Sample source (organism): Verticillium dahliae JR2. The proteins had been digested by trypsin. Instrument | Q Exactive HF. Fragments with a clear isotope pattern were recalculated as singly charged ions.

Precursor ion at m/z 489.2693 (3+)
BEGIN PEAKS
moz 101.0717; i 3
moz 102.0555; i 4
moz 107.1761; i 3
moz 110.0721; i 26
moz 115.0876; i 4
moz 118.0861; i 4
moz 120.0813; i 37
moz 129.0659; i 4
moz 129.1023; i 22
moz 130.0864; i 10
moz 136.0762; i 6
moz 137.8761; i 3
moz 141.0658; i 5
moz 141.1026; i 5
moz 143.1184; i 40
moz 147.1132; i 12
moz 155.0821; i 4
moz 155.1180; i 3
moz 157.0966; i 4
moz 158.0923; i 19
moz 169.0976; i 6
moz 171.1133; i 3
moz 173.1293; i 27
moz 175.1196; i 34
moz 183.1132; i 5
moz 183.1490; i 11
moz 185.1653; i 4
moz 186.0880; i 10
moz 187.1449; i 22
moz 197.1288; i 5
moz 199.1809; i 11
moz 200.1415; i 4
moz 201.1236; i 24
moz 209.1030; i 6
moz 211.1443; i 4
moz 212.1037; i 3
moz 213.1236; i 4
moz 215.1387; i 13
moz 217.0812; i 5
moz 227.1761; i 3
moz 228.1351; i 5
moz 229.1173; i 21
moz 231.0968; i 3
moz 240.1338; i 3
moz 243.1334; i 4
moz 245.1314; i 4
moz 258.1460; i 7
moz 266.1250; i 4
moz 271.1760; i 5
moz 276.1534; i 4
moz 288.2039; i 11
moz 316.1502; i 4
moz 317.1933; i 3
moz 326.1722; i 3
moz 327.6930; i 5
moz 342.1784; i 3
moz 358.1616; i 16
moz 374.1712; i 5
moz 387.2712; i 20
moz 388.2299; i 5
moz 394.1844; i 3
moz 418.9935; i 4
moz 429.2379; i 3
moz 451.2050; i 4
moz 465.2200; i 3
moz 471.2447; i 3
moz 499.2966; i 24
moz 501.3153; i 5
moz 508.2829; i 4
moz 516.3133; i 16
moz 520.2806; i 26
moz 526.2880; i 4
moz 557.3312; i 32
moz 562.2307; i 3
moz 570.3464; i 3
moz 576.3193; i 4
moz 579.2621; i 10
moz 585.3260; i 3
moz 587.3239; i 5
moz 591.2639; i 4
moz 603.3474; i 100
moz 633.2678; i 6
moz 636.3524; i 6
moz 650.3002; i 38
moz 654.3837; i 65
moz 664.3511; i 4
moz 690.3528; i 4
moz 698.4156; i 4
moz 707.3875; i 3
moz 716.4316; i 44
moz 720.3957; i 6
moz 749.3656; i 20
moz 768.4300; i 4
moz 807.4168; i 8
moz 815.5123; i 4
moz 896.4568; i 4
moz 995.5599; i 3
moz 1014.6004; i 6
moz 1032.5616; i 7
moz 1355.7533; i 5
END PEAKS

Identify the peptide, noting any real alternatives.
1. VEEIVGANPPALEK - secure, 98%

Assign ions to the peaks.
- y(1), 147.1132
- y(2), 276.1534
- y(5), 557.3312
- y(6), 654.3837
- y(6)++, 327.6930
- y(7), 768.4300
- y(10), 995.5599
- b(2), 229.1173
- b(3), 358.1616
- b(4), 471.2447
- y(1)-H2O, 129.1023
- y(1)-NH3, 130.0864
- y(2)-H2O, 258.1460
- a(2), 201.1236
- immonium E, 102.0555
Further peaks fit a co-eluting peptide: NAAGHGAAVLSEVLR (3+, m/z 488.94): y(1) 175.1196, b(2) 186.0880, y(2) 288.2039, y(3) 387.2712, b(5) 451.2050, y(4) 516.3133, b(7) 579.2621, y(5) 603.3474, b(8) 650.3002, y(6) 716.4316, b(9) 749.3656, y(10) 1014.6004